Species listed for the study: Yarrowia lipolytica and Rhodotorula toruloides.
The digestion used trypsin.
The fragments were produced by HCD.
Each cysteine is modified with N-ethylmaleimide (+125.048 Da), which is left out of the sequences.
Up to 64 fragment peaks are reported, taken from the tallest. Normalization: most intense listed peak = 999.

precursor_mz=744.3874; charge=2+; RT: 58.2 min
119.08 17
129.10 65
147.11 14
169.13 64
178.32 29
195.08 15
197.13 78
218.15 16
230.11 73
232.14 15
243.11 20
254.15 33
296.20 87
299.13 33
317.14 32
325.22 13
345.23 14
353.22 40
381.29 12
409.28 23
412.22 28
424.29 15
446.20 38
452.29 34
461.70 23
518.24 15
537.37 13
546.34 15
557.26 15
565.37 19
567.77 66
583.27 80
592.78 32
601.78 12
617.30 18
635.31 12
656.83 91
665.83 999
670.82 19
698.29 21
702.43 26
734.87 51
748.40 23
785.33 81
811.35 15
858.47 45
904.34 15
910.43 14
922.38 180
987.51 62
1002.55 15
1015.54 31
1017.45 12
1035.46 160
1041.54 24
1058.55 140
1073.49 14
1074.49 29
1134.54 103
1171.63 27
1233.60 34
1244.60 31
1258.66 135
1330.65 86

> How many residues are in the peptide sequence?
Residue count: 14.

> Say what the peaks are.
232.14 [y2 +GR] | 345.23 [y3 +L] | 858.47 [y8] | 987.51 [y9 +E] | 1058.55 [y10 +A] | 1171.63 [y11 +I] | 1258.66 [y12 +S] | 230.11 [b2 +TQ] | 317.14 [b3 +S] | 299.13 [b3-H2O] | 412.22 [b4-H2O]

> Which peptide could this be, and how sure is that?
TQSIAEDPSTILGR (prob. 99%)

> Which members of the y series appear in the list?
y2, y3, y8, y9, y10, y11 and y12.

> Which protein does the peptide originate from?
BY PROTMAP: gi|647403442|emb|CDR49556.1| RHTO0S28e00342g1_1 [Rhodosporidium toruloides] (FGENESH: predicted gene_5.247, A0A0K3CI09, Rhodotorula toruloides), residues 665 to 678 (not unique: other genes encoding it, 2).